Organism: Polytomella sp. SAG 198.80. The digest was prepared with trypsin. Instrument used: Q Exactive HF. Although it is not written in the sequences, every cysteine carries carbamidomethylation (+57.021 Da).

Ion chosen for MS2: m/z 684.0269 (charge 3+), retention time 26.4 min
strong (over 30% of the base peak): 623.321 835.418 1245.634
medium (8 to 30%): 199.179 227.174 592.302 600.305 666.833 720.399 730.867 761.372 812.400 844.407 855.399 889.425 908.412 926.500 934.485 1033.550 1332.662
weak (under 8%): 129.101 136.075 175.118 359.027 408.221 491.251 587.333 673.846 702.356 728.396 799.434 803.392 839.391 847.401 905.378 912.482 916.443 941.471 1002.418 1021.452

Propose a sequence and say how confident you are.
LLLSYGASPDVVDKTGSTAR (confidence 0.99)

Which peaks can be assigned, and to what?
136.075 is imm(Y) | 175.118 is y1 | 199.179 is a2 | 227.174 is b2 | 491.251 is y5 | 592.302 is y6 | 623.321 is y12^2+ | 666.833 is y13^2+ | 702.356 is y14^2+ | 720.399 is y7 | 730.867 is y15^2+ | 803.392 is y16-H2O^2+ | 812.400 is y16^2+ | 835.418 is y8 | 847.401 is y17-NH3^2+ | 934.485 is y9 | 1033.550 is y10 | 1245.634 is y12 | 1332.662 is y13

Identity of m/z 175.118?
m/z 175.118 is labelled y1, which refers to the last residue (R), charge 1+.

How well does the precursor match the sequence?
We calculate m/z 684.0320, so the error is -7.5 ppm.

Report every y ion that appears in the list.
y1, y5, y6, y7, y8, y9, y10, y12, y13, y14, y15 and y16.